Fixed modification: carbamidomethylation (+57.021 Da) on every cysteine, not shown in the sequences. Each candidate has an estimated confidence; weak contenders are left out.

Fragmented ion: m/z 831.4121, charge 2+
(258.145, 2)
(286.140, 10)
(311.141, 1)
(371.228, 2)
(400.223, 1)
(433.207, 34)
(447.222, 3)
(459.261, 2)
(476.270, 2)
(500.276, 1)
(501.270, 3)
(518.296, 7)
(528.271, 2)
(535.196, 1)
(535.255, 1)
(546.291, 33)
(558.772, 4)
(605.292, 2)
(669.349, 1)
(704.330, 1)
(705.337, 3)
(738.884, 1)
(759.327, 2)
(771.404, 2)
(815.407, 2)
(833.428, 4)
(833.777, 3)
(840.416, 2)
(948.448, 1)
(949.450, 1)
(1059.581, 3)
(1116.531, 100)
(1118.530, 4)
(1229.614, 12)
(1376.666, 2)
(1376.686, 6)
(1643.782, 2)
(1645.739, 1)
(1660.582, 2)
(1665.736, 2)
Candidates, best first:
#1 DAVFIPAGWDNEK(+72.02)K (80%)
#2 something else (20%)
Annotation:
ion	m/z
y9	1116.531
b4	433.207
b5	546.291
y10	1229.614
b3	286.140
a5	518.296
y11	1376.686
y9++	558.772
y5	705.337
a3	258.145
b8	771.404
y3	476.270
y7 iso1	949.450
y7	948.448

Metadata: The sample under study is from Mus musculus. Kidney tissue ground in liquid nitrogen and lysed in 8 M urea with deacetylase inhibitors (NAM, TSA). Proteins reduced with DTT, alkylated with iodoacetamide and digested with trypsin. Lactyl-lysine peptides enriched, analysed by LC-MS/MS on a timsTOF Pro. Sample details: material: kidney. The protease used was trypsin. Instrument used: timsTOF Pro. Peaks come from MaxQuant's processed lists, in which most multiply charged fragments are given as 1+.